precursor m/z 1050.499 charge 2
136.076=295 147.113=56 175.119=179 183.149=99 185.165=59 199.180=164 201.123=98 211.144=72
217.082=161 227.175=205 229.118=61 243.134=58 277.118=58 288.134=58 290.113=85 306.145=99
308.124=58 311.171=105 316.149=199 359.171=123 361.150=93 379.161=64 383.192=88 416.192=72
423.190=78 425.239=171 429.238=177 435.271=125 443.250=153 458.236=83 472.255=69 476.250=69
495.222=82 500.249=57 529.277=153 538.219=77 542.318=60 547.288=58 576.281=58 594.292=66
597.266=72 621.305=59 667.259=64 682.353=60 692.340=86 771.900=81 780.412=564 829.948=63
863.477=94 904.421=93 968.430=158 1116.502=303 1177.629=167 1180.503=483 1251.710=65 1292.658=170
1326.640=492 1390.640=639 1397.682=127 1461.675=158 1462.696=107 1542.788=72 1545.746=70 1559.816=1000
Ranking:
#1 LGYSAFAPLPDSTLEDM[Oxidation]EK (confidence 90%)
Formula: C93H142N20O33S
Calculated mass: 2098.9769 Da
Share of listed intensity explained: 38%
Bonds covered: 8 of 18
Stretches of unproven order: L1-F6, P8-L9, P10-D11, S12-L14, M17-E18
Fragment assignments: imm(Y) (136.076), y1 (147.113), internal SAF-H2O (288.134), internal GYS-H2O (290.113), internal SAF (306.145), internal GYS (308.124), internal GYSA (379.161), y3 (423.190), y4 (538.219), b6-H2O (621.305), y5 (667.259), b7-H2O (692.340), y8-CH4SO (904.421), y8 (968.430), y10-CH4SO (1116.502), y10 (1180.503), y12-CH4SO (1326.640), y12 (1390.640), y13-CH4SO (1397.682), y13 (1461.675)

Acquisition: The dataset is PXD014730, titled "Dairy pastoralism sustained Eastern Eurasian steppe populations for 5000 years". Protein digestion was performed with trypsin. The spectra were recorded on Q Exactive.